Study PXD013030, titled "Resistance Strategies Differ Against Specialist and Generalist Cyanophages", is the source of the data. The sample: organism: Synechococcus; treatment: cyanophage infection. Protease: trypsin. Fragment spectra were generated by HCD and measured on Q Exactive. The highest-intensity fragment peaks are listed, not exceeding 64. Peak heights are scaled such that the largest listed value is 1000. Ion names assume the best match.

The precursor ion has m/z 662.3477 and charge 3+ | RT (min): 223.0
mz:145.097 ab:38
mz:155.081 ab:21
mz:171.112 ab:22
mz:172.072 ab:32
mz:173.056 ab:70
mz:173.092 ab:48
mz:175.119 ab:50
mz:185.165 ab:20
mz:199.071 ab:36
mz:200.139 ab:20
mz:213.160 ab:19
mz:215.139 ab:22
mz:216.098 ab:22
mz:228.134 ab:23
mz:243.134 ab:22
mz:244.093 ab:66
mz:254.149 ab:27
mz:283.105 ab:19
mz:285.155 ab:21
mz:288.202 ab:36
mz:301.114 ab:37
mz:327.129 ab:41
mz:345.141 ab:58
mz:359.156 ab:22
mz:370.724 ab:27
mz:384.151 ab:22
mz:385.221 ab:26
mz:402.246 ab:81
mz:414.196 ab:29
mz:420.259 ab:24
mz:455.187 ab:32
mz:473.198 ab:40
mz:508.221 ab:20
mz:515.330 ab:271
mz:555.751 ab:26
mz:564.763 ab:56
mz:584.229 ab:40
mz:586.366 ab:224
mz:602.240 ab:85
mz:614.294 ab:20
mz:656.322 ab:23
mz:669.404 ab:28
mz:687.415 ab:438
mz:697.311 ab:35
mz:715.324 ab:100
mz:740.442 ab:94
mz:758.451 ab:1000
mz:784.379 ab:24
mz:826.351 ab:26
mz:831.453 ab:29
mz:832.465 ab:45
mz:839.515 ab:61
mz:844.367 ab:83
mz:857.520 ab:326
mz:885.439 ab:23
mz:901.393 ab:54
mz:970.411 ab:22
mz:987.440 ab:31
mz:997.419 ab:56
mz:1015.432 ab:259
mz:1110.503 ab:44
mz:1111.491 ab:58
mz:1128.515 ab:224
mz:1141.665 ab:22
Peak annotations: nothing assigned
Peptide matches: unassigned